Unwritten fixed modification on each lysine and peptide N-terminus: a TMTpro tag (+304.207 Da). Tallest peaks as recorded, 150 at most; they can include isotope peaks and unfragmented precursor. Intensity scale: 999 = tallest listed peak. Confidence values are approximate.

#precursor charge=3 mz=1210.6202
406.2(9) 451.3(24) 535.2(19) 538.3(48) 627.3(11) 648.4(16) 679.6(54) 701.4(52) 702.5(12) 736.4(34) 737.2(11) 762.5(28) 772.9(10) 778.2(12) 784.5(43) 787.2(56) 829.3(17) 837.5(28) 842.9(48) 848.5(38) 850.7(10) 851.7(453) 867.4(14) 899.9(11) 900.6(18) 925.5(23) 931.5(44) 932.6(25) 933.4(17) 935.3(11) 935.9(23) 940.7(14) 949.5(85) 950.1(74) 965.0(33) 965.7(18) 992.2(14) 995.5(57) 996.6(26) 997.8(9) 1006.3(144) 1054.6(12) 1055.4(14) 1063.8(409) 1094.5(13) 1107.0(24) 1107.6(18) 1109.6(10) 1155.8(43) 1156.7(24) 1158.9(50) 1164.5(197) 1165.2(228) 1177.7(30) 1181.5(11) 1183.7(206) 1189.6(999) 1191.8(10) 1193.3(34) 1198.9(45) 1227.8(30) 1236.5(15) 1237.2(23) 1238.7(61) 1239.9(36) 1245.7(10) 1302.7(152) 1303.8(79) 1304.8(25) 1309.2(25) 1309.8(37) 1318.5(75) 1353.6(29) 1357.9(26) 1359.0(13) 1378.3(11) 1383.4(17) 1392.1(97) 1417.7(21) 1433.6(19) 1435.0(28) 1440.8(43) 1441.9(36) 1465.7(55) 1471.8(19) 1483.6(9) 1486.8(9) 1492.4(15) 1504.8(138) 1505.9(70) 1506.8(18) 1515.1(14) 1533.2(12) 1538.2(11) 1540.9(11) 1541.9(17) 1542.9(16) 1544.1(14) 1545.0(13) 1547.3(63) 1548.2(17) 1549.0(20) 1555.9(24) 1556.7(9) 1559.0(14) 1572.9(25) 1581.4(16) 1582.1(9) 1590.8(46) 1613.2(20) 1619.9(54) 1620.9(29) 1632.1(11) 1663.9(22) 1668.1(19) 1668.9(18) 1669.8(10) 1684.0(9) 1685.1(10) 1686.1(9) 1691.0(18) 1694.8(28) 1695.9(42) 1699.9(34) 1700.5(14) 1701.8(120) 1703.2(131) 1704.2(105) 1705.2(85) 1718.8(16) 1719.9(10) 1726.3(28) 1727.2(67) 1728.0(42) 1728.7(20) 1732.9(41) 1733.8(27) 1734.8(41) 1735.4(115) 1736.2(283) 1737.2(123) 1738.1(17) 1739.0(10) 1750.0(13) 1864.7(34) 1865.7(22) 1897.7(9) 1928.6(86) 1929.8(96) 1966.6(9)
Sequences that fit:
1. TELNYKNTEPVLDSDGSYFM(+15.99)YSK (confidence 99%)
Formula: C144[13C]21H252N30[15N]6O52S; Calculated monoisotopic mass: 3628.8429 Da; Mass error: -1.1 ppm; Measured neutral mass: 3628.839 Da; Residues the ladder does not order: T1-N4, P10-V11, S17-Y18
Ion assignments:
- y1, 451.3
- y2, 538.3
- b6^2+, 679.6
- y3, 701.4
- y3 isotope, 702.5
- b7^2+, 736.4
- b4, 762.5
- y4, 848.5
- b9^2+, 851.7
- b5, 925.5
- b11^2+, 949.5
- y14^2+, 965.0
- y5, 995.5
- y5 isotope, 996.6
- b12^2+, 1006.3
- b13^2+, 1063.8
- b15^2+, 1164.5
- b16^2+, 1193.3
- y8, 1302.7
- y8 isotope, 1303.8
- b6, 1357.9
- b6 isotope, 1359.0
- b19^2+, 1392.1
- y9, 1417.7
- y19^2+, 1435.0
- y10, 1504.8
- y10 isotope, 1505.9
- b8-17, 1555.9
- b8-17 isotope, 1556.7
- b8, 1572.9
- y11, 1619.9
- y11 isotope, 1620.9
- b9, 1701.8
- y12, 1732.9
- y12 isotope, 1733.8

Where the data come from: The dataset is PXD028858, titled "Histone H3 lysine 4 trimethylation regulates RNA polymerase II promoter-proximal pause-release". In terms of species, the sample is from Mus musculus. The sample: strain: E14 embryonic stem cells, DPY30-mAID; material: cells; extract: immunoprecipitate; mixed conditions: vehicle (DMSO) 0 h and auxin 8 h; anti-RNA polymerase II and IgG control pull-downs. The protease used was trypsin. Note that the data were acquired on Orbitrap Fusion Lumos with CID fragmentation. Fragment m/z values are accurate only to about 0.5.